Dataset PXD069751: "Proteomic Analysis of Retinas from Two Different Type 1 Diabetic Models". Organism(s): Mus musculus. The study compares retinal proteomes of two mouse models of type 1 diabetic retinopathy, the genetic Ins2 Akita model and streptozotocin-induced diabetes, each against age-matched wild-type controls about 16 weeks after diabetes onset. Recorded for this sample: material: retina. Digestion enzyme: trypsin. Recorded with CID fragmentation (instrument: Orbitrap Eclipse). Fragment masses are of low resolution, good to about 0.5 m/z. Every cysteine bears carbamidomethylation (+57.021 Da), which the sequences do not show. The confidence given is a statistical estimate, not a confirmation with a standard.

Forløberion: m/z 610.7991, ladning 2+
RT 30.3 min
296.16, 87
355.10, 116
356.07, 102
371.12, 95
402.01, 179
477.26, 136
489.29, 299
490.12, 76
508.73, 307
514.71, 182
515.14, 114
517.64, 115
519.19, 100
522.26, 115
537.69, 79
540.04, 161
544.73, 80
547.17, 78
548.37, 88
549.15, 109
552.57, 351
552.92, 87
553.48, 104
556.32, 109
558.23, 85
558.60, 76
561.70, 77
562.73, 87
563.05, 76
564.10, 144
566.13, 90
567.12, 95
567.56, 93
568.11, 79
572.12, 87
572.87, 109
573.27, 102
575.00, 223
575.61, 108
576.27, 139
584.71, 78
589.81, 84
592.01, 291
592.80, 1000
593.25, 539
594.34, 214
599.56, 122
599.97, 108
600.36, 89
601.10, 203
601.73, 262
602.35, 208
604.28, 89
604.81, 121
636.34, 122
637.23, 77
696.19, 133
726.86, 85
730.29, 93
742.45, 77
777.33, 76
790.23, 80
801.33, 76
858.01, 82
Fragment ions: 489.29 [y4] | 636.34 [y5] | 801.33 [b7-H2O] | 601.73 [precursor-H2O²⁺] | 490.12 [y4+i]
Putative peptide: EPEQTFSLNR
Estimated probability: 90%
PTMs: none; Chemical formula: C52H81N15O19; Calculated monoisotopic mass: 1219.5833 Da; Error: +0.3 ppm; Explained intensity: 9%; Bond coverage: 2 of 9; Source protein: PITH domain-containing protein 1 (Pithd1, Q8BWR2); Residues: 122-131; Species: Mus musculus; Order not fixed by the main ion series: E1-T5, S7-R10